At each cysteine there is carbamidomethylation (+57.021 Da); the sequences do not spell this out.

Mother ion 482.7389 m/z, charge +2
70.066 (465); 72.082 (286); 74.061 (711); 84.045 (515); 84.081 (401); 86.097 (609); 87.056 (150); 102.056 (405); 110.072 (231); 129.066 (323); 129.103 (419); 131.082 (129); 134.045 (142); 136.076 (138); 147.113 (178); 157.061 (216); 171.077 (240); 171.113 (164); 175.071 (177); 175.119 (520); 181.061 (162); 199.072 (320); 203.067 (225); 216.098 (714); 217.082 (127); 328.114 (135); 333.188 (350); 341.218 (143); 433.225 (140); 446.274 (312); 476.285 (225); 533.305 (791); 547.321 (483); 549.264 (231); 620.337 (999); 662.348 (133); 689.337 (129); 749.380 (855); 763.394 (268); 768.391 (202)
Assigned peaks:
m/z 175.12: y1
m/z 333.19: y3
m/z 446.27: y4
m/z 533.31: y5
m/z 620.34: y6
m/z 749.38: y7
m/z 216.10: b2
m/z 199.07: b2-NH3
m/z 328.11: b3-NH3
m/z 74.06: a1
m/z 157.06: int SS-H2O
m/z 175.07: int SS
m/z 217.08: int ES
m/z 84.05: Imm-E-H2O
m/z 86.10: Imm-L/I
m/z 87.06: Imm-N
m/z 102.06: Imm-E
Top hit: TNESSLSAR [0.99]
Mods: none | Chemical formula: C37H65N13O17 | Theoretical neutral mass: 963.4621 Da | Precursor error: +1.1 ppm | Explained intensity: 59% | Bonds covered: 6 of 8 | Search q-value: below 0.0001 | Protein match: Uracil nucleotide/cysteinyl leukotriene receptor (Gpr17, Q6NS65) | Organism: Mus musculus | Measured neutral mass: 963.463 Da

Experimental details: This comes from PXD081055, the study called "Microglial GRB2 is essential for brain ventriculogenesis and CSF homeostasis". Source species: Mus musculus. Conditions of this sample: material: whole brain; genotype: microglia-specific Grb2 knockout (Cx3cr1-Cre Grb2 fl/fl); health: hydrocephalus. The peptides come from proteins digested with trypsin. Fragmentation: HCD; instrument: Q Exactive Plus.